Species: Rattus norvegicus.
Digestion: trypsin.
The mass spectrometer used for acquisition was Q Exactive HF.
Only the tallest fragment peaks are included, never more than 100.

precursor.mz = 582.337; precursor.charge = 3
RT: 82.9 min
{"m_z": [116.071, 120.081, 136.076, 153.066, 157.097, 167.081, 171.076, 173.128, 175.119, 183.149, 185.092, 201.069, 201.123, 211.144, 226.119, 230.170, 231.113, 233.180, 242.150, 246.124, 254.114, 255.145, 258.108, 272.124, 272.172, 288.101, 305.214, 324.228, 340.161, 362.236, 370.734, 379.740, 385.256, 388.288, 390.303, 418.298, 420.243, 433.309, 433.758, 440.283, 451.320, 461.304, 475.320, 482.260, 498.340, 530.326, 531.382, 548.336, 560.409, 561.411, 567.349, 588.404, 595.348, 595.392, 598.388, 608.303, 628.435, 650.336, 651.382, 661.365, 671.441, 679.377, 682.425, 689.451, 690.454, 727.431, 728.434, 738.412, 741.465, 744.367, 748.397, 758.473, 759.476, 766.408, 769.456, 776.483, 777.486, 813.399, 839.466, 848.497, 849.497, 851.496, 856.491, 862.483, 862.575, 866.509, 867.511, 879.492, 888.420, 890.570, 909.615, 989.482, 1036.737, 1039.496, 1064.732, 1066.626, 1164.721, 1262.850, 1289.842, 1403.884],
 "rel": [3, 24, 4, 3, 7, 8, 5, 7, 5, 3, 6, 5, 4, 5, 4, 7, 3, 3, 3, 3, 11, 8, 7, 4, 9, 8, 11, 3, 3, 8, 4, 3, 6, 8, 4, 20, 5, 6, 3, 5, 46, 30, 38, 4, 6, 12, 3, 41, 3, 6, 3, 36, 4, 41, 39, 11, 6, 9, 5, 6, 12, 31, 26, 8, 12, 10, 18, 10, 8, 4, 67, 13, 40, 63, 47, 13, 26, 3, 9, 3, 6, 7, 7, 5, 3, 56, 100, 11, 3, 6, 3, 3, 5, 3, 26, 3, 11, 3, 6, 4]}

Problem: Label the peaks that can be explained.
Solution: y1 +R 175.119 | y2 +P 272.172 | y3 +L 385.256 | y4 +L 498.340 | y5 +P 595.392 | y6 +S 682.425 | y7 +S 769.456 | y8 +P 866.509 | y8++ 433.758 | y10 +SL 1066.626 | b1 +[+304.2071]-G 362.236 | b2 +V 461.304 | b3 +S 548.336 | b4 +M 679.377 | b5 +S 766.408 | b6 +L 879.492 | y2-NH3 255.145 | y8-H2O 848.497 | b3-H2O 530.326 | b4-H2O 661.365 | b5-H2O 748.397 | a2 433.309 | a4 651.382 | a5 738.412 | a6 851.496 | int(PSS-H2O) 254.114 | int(PSS) 272.124 | int(PLL) 324.228 | int(PSSPL) 482.260 | int(PSSPLL) 595.348 | whole tag 305.214

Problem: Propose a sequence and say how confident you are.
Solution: [+304.2071]-GVSMSLPSSPLLPR
Posterior probability: 99%
Alternative assignments: nothing close
Likely co-fragmented peptide: [+304.2071]-LGITSLQEFK[+304.2071], charge 3, m/z 582.02; its peaks: y1 451.320 | b2 475.320 | b3 588.404 | y2 598.388 | b4 689.451 | y3 727.431 | b5 776.483